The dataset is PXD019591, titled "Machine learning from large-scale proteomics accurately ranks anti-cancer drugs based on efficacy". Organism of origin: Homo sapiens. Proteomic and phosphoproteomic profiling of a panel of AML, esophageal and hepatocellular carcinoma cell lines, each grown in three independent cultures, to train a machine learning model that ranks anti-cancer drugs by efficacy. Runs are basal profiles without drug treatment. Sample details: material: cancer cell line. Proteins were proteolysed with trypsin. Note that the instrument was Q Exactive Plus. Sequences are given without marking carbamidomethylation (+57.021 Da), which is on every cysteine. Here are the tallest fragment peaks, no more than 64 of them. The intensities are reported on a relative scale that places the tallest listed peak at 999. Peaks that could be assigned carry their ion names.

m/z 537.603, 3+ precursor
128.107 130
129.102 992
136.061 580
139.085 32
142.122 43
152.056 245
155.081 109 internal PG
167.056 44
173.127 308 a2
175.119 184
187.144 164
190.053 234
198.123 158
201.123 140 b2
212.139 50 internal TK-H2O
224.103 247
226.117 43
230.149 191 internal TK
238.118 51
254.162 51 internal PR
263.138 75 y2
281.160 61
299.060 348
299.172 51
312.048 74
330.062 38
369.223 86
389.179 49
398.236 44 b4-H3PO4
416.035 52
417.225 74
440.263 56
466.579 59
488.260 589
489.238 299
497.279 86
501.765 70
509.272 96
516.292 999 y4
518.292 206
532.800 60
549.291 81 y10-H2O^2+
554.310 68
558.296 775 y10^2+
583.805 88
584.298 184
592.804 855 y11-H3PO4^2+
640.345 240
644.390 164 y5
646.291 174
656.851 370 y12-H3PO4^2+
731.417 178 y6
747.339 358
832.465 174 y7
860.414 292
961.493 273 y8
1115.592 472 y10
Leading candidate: VTKS[+79.9663]PGETSKPRPF
Confidence in the match: 99%
Modified residues: phosphorylation on S4
Formula: C68H112N19O24P
Share of listed intensity explained: 43%
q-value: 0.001
Precursor neutral mass: 1609.787 Da
Residues the ladder does not order: V1-T2, K3-S4, P5-G6, P11-R12, P13-F14